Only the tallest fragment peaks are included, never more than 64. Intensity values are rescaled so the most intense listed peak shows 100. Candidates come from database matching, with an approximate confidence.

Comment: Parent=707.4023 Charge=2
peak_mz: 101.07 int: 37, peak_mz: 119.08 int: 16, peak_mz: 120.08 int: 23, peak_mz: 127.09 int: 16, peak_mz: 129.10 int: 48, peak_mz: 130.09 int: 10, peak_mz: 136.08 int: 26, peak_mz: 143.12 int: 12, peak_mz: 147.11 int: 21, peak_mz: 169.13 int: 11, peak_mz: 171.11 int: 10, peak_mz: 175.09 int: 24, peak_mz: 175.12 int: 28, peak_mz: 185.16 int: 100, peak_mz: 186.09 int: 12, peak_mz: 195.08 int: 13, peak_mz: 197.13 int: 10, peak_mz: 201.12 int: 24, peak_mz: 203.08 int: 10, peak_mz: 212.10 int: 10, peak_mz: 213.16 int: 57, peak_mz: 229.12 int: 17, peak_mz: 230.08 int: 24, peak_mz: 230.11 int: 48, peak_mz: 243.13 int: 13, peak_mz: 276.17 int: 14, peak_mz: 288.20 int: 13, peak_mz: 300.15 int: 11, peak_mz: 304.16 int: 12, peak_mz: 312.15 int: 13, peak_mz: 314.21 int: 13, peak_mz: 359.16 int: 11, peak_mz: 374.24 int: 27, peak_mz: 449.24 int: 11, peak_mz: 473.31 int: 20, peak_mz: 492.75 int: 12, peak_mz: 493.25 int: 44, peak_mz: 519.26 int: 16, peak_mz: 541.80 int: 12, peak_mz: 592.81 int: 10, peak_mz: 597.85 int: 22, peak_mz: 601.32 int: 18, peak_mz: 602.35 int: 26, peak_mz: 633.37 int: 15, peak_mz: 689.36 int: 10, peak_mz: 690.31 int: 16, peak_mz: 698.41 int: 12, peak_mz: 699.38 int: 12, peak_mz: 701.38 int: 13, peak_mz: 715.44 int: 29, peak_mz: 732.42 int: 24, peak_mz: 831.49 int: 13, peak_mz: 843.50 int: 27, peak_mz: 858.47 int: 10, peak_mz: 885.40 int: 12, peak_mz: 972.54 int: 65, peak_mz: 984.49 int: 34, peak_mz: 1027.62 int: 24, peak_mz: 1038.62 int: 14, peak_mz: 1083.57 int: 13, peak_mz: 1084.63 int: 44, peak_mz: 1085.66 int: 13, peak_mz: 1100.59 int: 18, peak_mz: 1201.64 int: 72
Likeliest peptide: IVTQEQLEVGGLK
Match confidence: very high, 99%
Modified residues: none
Monoisotopic mass: 1412.7875 Da
Share of listed intensity explained: 45%
Bonds covered: 9 of 12
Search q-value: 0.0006
Residues the ladder does not order: I1-V2, G10-L12
Peaks accounted for: 101.07 (Q immonium) | 129.10 (y1-H2O) | 130.09 (y1-NH3) | 147.11 (y1) | 185.16 (a2) | 213.16 (b2) | 314.21 (b3) | 359.16 (int TQE) | 374.24 (y4) | 473.31 (y5) | 541.80 (y10-H2O 2+) | 592.81 (y11-NH3 2+) | 601.32 (y11 2+) | 602.35 (y6) | 715.44 (y7) | 843.50 (y8) | 972.54 (y9) | 1083.57 (y10-NH3) | 1100.59 (y10) | 1201.64 (y11)

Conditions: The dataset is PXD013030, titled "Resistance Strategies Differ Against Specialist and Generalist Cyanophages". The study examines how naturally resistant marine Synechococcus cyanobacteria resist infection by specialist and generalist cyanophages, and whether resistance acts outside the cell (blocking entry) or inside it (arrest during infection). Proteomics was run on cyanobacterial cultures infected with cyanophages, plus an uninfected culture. Experimental condition: organism: Synechococcus; treatment: uninfected. Digestion was done with trypsin. The spectra come from Q Exactive, and fragmentation was by HCD.